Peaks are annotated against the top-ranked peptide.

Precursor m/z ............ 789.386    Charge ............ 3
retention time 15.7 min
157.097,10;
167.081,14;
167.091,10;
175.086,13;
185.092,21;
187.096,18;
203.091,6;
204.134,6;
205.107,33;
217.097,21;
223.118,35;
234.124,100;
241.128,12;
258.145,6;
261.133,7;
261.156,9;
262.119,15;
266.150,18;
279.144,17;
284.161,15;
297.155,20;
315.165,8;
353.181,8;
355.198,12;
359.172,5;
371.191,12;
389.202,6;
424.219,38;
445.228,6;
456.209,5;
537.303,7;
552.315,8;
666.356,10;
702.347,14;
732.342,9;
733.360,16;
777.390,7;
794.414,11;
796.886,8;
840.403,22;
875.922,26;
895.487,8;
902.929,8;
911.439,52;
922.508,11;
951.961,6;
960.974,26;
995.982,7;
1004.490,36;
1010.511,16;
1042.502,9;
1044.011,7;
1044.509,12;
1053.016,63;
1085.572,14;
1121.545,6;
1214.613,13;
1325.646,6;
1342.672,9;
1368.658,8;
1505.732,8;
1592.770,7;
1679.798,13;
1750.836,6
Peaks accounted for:
204.134,y2 +GK
424.219,y4 +GY
552.315,y5 +K
666.356,y6 +N
794.414,y7 +Q
922.508,y8 +K
1085.572,y9 +Y
1214.613,y10 +E
1342.672,y11 +Q
1505.732,y12 +Y
1592.770,y13 +S
796.886,y13^2+
1679.798,y14 +S
840.403,y14^2+
1750.836,y15 +A
875.922,y15^2+
911.439,y16^2+ +A
960.974,y17^2+ +V
1004.490,y18^2+ +S
1053.016,y19^2+ +P
702.347,y19^3+
262.119,b2 +NF
359.172,b3 +P
777.390,y7-NH3
1325.646,y11-NH3
902.929,y16-NH3^2+
951.961,y17-H2O^2+
995.982,y18-NH3^2+
1044.011,y19-H2O^2+
1044.509,y19-NH3^2+
234.124,a2
157.097,internal-PS-CO
167.081,internal-PS-H2O
185.092,internal-PS
258.145,internal-SVA
266.150,internal-PSV-H2O
284.161,internal-PSV
355.198,internal-PSVA
Sequence: NFPSVAASSYQEYKQNKGYGK
Match probability: 0.99
Modified residues: none
Molecular formula: C106H156N28O34
Matched intensity: 67%
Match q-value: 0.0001
Residues whose order the peaks leave open: N1-F2, G18-Y19, G20-K21

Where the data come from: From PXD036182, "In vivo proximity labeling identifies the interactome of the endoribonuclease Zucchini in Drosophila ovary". Species: Drosophila melanogaster. Sample conditions: material: ovary; genotype: transgenic Zucchini-TurboID; treatment: bait: Zucchini-TurboID; extract: streptavidin-enriched biotinylated peptides. The digesting enzyme was trypsin. Measured on Orbitrap Eclipse (HCD).